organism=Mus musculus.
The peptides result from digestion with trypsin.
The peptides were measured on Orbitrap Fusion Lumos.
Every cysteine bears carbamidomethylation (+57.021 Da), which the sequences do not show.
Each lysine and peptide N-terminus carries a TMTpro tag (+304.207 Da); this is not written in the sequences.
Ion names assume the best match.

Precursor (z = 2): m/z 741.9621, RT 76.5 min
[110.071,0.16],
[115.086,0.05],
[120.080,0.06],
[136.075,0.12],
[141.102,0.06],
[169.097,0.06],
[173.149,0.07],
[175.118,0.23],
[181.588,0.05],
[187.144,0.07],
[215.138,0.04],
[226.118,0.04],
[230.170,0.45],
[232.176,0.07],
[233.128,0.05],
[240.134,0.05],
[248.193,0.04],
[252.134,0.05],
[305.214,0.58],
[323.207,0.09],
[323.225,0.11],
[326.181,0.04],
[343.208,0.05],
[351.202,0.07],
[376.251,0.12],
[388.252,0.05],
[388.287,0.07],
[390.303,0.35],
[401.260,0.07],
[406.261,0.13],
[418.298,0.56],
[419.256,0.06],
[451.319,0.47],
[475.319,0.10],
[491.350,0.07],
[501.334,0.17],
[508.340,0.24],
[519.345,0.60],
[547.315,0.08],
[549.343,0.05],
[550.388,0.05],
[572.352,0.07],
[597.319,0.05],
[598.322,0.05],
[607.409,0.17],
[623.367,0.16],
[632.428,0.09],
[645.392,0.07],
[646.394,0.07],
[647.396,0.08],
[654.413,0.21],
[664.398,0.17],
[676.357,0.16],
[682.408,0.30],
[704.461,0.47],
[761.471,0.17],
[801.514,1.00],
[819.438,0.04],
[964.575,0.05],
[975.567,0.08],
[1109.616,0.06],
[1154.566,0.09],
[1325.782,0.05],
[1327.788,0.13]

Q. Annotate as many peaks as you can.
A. 801.51 is y(5) | 519.35 is b(2) | 305.21 is cleaved tag | 418.30 is b(1) | 704.46 is y(4) | 451.32 is y(1) | 390.30 is a(1) | 682.41 is b(3) | 654.41 is a(3) | 501.33 is b(2)-H2O | 607.41 is y(3) | 664.40 is b(3)-H2O | 136.08 is imm(Y) | 351.20 is PPGV internal | 491.35 is a(2) | 401.26 is y(5)++ | 964.58 is y(6) | 550.39 is y(2) | 252.13 is PPG internal

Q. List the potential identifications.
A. ITYPPGVK (prob. 99%)

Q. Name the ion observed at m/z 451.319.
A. m/z 451.319 is identified as y(1), representing the last residue (K), charge 1+.

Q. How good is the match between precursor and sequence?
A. The error is -0.4 ppm, given a calculated m/z of 741.9624.

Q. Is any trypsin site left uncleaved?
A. No site was missed.